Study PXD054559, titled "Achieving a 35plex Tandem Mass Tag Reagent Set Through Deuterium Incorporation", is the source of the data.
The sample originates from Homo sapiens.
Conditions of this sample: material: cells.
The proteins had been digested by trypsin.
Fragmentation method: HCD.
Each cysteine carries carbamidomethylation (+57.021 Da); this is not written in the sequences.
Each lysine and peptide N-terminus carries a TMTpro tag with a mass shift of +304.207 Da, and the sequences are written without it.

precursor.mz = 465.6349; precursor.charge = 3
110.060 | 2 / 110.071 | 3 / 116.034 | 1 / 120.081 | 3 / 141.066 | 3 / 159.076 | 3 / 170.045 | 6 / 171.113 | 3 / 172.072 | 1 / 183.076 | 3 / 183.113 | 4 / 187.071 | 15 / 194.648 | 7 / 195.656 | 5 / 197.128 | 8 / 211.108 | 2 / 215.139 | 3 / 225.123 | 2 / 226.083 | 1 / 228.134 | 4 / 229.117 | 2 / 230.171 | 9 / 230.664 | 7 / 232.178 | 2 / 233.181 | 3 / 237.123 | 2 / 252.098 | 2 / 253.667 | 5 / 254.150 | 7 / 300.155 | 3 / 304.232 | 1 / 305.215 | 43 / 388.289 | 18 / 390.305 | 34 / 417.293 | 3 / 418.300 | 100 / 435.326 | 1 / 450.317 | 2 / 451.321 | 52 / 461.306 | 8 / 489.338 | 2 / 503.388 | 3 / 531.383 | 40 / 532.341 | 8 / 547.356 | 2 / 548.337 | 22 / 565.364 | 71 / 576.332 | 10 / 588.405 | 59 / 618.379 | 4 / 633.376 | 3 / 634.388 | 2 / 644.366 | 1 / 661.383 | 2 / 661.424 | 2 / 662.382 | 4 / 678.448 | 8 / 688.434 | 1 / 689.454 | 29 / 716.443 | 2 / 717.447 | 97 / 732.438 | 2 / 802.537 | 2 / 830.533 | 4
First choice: IIGELNK
Confidence in the match: secure
Mods: only the fixed ones | Formula: C51[13C]14H113N11[15N]4O17 | Calculated mass: 1393.8790 Da | Error: +2.8 ppm | Matched intensity: 78% | Protein: GTP-binding protein 10 (GTPBP10, A4D1E9) | Observed mass: 1393.883 Da | Residues the ladder does not order: none
Assigned peaks:
| m/z | ion |
|---|---|
| 159.08 | internal-GE-CO |
| 171.11 | internal-IG |
| 187.07 | internal-GE |
| 228.13 | internal-LN |
| 300.16 | internal-IGE |
| 305.22 | intact tag |
| 390.31 | a1 |
| 418.30 | b1 |
| 451.32 | y1 |
| 503.39 | a2 |
| 531.38 | b2 |
| 547.36 | y2-H2O |
| 548.34 | y2-NH3 |
| 565.36 | y2 |
| 588.41 | b3 |
| 661.42 | y3-NH3 |
| 678.45 | y3 |
| 689.45 | a4 |
| 717.45 | b4 |
| 802.54 | a5 |
| 830.53 | b5 |